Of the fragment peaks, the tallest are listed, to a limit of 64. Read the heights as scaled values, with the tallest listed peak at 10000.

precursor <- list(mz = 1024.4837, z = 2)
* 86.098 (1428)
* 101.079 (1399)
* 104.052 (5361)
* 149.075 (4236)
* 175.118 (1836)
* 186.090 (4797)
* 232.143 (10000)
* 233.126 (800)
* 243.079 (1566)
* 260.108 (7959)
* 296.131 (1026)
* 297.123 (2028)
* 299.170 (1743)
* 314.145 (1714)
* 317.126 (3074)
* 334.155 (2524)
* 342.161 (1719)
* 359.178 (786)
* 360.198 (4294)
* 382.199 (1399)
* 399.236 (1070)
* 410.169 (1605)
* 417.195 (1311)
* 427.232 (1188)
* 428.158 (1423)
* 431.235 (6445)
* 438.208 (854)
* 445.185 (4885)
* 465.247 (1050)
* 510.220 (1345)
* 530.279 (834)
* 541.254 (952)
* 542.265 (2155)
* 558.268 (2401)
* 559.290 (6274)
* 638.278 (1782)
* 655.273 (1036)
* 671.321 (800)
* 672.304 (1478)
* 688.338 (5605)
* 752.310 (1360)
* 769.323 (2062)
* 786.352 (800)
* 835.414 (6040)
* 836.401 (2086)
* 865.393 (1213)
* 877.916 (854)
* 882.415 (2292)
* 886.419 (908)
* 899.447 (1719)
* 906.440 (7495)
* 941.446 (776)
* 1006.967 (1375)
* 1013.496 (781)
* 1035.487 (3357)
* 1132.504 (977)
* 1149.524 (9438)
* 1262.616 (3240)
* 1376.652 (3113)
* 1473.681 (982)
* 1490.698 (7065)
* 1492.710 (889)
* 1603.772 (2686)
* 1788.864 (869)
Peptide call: MQGQINNLNEAFEQAQGR (prob. 0.99)
PTMs: none; Elemental formula: C84H134N28O30S; Error: -0.6 ppm; Explained intensity: 81%; Backbone bonds with an ion: 16 of 17; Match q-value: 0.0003; Protein's organism: Apis mellifera; Precursor neutral mass: 2046.953 Da; Residues whose order the peaks leave open: M1-Q2
Fragment assignments: 175.118 -> y1; 232.143 -> y2; 360.198 -> y3; 431.235 -> y4; 559.290 -> y5; 688.338 -> y6; 835.414 -> y7; 906.440 -> y8; 1035.487 -> y9; 1149.524 -> y10; 1262.616 -> y11; 1376.652 -> y12; 1490.698 -> y13; 1603.772 -> y14; 1788.864 -> y16; 260.108 -> b2; 317.126 -> b3; 445.185 -> b4; 558.268 -> b5; 672.304 -> b6; 786.352 -> b7; 899.447 -> b8; 1013.496 -> b9; 542.265 -> y5-NH3; 671.321 -> y6-NH3; 1132.504 -> y10-NH3; 1473.681 -> y13-NH3; 886.419 -> y16-NH3^2; 243.079 -> b2-NH3; 428.158 -> b4-NH3; 541.254 -> b5-NH3; 655.273 -> b6-NH3; 769.323 -> b7-NH3; 882.415 -> b8-NH3; 417.195 -> a4; 530.279 -> a5; 186.090 -> internal QG; 299.170 -> internal GQI; 314.145 -> internal QGQ; 427.232 -> internal QGQI; 86.098 -> Imm-L/I; 104.052 -> Imm-M

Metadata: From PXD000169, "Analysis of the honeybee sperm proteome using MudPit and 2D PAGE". The origin of the sample is Apis mellifera. The study catalogues the proteins of honeybee sperm. Sperm was separated from seminal fluid of pooled ejaculates from sexually mature males and analysed by 2D PAGE with LC-MS of spots and by gel-free MudPIT. Sample details: material: sperm; time: adult male, 2-3 weeks after emergence; method: MudPIT, strong cation exchange then C18, Agilent QTOF. Digest: trypsin.